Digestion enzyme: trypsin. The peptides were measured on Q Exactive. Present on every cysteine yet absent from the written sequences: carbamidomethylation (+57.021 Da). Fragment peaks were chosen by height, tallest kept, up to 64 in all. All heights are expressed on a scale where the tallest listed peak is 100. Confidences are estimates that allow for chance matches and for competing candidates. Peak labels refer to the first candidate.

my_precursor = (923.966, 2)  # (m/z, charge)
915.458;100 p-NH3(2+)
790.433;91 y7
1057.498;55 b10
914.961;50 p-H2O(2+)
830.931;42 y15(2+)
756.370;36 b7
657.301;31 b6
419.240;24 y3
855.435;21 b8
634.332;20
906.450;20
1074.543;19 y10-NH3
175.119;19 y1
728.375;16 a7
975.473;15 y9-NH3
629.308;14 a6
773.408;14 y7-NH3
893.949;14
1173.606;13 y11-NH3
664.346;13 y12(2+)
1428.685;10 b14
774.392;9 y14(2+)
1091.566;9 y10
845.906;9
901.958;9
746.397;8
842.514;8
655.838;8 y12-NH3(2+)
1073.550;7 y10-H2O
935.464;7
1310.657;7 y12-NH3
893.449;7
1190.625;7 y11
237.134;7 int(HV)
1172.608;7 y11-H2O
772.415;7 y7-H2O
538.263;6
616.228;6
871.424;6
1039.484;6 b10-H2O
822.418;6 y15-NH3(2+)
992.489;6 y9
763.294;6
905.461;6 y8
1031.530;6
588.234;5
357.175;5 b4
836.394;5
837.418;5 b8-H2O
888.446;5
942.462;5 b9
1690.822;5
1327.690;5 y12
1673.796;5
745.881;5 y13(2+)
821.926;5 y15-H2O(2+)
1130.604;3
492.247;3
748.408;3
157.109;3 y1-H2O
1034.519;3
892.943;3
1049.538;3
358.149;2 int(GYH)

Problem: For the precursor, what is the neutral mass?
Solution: Using (m/z − 1.00728) × 2, the mass is 1845.917 Da.

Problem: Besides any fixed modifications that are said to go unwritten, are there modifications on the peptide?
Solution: The answer is no.

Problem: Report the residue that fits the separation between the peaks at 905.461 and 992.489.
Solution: Spacing 87.028 -> serine (S), residue mass 87.032.

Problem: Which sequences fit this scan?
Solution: GELGYHVVSDGGTRPFR - almost certain

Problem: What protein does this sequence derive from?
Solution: NADH-quinone oxidoreductase subunit D (nuoD, Q0RRW5), residues 412 to 428.

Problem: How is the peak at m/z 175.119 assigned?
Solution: The signal at m/z 175.119 corresponds to y1, namely the last residue (R), charge 1+.

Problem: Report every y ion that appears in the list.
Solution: y1, y3, y7, y8, y9, y10, y11, y12, y13, y14 and y15.